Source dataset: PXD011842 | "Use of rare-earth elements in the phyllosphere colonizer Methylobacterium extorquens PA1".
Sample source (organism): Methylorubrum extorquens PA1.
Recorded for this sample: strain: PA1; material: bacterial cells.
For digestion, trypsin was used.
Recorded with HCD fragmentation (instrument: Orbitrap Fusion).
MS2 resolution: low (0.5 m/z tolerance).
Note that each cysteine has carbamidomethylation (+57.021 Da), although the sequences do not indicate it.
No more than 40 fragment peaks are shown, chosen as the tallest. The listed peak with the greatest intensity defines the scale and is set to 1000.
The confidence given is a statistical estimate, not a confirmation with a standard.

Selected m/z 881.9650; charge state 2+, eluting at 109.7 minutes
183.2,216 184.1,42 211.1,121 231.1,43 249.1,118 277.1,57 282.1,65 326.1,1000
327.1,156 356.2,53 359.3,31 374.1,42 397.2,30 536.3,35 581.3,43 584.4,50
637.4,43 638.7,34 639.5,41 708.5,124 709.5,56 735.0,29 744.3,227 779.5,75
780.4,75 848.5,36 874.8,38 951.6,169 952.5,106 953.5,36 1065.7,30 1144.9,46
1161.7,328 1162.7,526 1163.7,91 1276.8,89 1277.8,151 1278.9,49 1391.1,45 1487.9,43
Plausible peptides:
1. EFPLDPLATAAFMLAR, very high, 99%
Modifications: none; Chemical formula: C82H127N19O22S; Theoretical neutral mass: 1761.9124 Da; Precursor error: +1.7 ppm; Intensity explained: 35%; Bonds covered: 9 of 15; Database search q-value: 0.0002; Observed mass: 1761.915 Da
Explained peaks: 1161.7 = y11, 744.3 = y14++, 951.6 = y9, 708.5 = y6, 249.1 = a2, 952.5 = y9 isotope, 1276.8 = y12, 779.5 = y7, 277.1 = b2, 709.5 = y6 isotope, 356.2 = b3-H2O, 584.4 = b5-H2O, 637.4 = y5, 374.1 = b3, 359.3 = y3, 735.0 = y14-H2O++